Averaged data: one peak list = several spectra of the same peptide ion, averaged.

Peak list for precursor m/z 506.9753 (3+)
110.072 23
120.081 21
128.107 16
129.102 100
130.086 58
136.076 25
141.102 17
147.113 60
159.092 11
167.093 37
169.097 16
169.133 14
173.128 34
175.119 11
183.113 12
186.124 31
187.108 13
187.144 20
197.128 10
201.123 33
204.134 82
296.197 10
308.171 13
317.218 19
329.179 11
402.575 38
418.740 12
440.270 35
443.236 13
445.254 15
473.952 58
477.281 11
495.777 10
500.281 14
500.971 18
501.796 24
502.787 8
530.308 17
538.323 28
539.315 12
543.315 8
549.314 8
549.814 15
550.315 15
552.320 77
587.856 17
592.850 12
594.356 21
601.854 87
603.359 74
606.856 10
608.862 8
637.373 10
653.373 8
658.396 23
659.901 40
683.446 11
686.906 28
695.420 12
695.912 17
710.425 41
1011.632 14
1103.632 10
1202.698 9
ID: VTIH[Carbamidomethyl]TARPGIVIGK
Confidence: 99%
Modified residues: carbamidomethylation on H4
Molecular formula: C68H119N21O18
Calculated mass: 1517.9042 Da
Intensity explained: 70%
From protein: Small ribosomal subunit protein uS3 (rpsC, P0A7V3)
Taxon: Escherichia coli
Stretches of unproven order: T5-R7, P8-G9
Fragment annotation:
147.113,y1
204.134,y2
317.218,y3
683.446,y7
1011.632,y10
603.359,y11^2+
402.575,y11^3+
659.901,y12^2+
440.270,y12^3+
710.425,y13^2+
473.952,y13^3+
201.123,b2
418.740,b7^2+
495.777,b9^2+
1103.632,b10
552.320,b10^2+
1202.698,b11
601.854,b11^2+
658.396,b12^2+
686.906,b13^2+
129.102,y1-H2O
130.086,y1-NH3
186.124,y2-H2O
187.108,y2-NH3
594.356,y11-H2O^2+
183.113,b2-H2O
296.197,b3-H2O
543.315,b10-H2O^2+
592.850,b11-H2O^2+
173.128,a2
500.971,p-H2O^3+
308.171,int. IH[Carbamidomethyl]
110.072,immonium H

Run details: Derived from Escherichia coli. For these spectra the fragmentation method was HCD.